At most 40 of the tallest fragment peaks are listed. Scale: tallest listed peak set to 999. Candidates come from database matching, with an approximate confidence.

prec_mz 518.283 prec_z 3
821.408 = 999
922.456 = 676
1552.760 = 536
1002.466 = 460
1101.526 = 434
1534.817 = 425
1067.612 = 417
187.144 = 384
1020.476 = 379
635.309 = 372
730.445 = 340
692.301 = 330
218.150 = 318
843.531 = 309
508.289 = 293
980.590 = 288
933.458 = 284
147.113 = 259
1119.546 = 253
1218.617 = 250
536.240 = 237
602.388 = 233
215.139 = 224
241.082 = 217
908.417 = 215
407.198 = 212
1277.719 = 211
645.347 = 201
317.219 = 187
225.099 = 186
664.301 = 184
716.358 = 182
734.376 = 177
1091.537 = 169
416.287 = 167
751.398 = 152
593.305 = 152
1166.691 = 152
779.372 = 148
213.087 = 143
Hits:
  QEEVSHIQSVVVAK (99%)
Calculated mass: 1551.8257 Da
Matched intensity: 33%
Cleavages seen: 9 of 13
Observed mass: 1551.827 Da
Stretches of unproven order: Q1-E3, V4-S5, S9-V10
Annotated peaks: 147.11 y1, 218.15 y2, 317.22 y3, 416.29 y4, 602.39 y6, 730.45 y7, 843.53 y8, 980.59 y9, 1166.69 y11, 1277.72 y12-H2O, 241.08 b2-NH3, 692.30 b6-H2O, 1020.48 b9-H2O, 1119.55 b10-H2O, 1218.62 b11-H2O
Looks chimeric with: ITSVVEMEK [z=2] - 215.14 b2, 407.20 y3, 536.24 y4, 635.31 y5, 734.38 y6, 821.41 y7, 922.46 y8

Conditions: The sample: organism: Cuerna striata; material: spermatostyles (pooled from several males); extract: SDS-PAGE gel slice, in-gel tryptic digest; fraction: gel slice 3. Protein digestion was performed with trypsin. Acquisition was done on Orbitrap Fusion Lumos.